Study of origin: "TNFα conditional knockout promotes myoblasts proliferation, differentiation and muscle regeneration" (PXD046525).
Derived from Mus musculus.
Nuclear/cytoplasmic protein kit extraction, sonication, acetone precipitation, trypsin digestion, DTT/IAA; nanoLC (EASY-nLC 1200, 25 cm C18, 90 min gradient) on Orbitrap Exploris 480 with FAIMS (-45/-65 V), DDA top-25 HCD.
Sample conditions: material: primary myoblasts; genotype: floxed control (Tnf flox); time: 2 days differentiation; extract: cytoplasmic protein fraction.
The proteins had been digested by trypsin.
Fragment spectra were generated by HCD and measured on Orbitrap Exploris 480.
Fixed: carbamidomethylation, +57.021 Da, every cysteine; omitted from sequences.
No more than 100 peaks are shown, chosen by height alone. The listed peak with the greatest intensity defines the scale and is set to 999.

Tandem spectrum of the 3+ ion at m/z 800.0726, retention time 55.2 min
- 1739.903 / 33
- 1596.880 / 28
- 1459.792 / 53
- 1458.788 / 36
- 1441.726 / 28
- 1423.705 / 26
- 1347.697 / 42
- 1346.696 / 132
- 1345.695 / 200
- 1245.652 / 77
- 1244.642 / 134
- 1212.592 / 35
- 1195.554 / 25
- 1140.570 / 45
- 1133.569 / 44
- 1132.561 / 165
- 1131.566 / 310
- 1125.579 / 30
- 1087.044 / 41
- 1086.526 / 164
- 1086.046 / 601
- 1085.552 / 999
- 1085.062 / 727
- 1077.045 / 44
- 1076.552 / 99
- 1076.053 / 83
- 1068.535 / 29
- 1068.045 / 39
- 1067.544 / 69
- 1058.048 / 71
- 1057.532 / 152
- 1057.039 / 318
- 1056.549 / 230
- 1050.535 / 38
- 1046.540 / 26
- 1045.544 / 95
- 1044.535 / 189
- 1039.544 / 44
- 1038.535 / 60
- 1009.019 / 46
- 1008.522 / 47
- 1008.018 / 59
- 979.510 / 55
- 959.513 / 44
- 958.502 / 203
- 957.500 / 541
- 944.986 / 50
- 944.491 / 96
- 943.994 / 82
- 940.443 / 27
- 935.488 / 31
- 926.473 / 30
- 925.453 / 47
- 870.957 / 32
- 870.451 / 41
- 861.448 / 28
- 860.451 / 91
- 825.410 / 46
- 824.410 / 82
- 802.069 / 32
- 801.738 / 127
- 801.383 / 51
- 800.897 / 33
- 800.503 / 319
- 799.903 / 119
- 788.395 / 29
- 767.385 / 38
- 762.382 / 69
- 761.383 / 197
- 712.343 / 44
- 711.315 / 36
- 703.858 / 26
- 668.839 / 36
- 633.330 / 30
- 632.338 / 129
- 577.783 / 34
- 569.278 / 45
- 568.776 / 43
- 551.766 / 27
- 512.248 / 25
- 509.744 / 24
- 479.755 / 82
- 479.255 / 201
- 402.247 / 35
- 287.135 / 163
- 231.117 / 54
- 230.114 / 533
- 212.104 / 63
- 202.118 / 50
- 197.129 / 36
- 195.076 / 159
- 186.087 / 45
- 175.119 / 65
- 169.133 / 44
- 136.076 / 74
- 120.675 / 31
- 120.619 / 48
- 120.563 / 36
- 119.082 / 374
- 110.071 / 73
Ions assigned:
y1	175.119
y3	402.247
y5	632.338
y6	761.383
y7	860.451
y8	957.500
y8²⁺	479.255
y9	1044.535
y10	1131.566
y11	1244.642
y12	1345.695
y13	1458.788
y16	1739.903
y16²⁺	870.451
y17²⁺	943.994
y18²⁺	979.510
y19²⁺	1008.018
y20²⁺	1056.549
y21²⁺	1085.062
b2	230.114
b3	287.135
b6	512.248
b10	940.443
b12²⁺	577.783
b15	1441.726
y17-NH3²⁺	935.488
y21-H2O²⁺	1076.053
y22-NH3²⁺	1140.570
b2-H2O	212.104
b12-H2O²⁺	568.776
b12-NH3²⁺	569.278
b14-H2O²⁺	668.839
b15-H2O	1423.705
b15-H2O²⁺	712.343
b19-H2O²⁺	925.453
a2	202.118
internal-PV-CO	169.133
internal-QG	186.087
internal-PV	197.129
H immonium	110.071
b2 iso1	231.117
y8²⁺ iso1	479.755
y6 iso1	762.382
y7 iso1	861.448
y16²⁺ iso1	870.957
y17²⁺ iso1	944.491
y17²⁺ iso2	944.986
y8 iso1	958.502
y8 iso2	959.513
y19²⁺ iso1	1008.522
y19²⁺ iso2	1009.019
y9 iso1	1045.544
y9 iso2	1046.540
y21-H2O²⁺ iso1	1076.552
y21-H2O²⁺ iso2	1077.045
y10 iso1	1132.561
y10 iso2	1133.569
y11 iso1	1245.652
y12 iso1	1346.696
y12 iso2	1347.697
y13 iso1	1459.792
Peptide: TQGPGAFGSHLTLSSPVETEQVR, probability 99%
Mods: none
Precursor error: +1.5 ppm
Cleavages seen: 17 of 22
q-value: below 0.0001
Protein: Ras and Rab interactor 1 (Rin1, Q921Q7)
Residues: 463-485
Species: Mus musculus
Order not fixed by the main ion series: T1-Q2, G8-H10, T19-E20, Q21-V22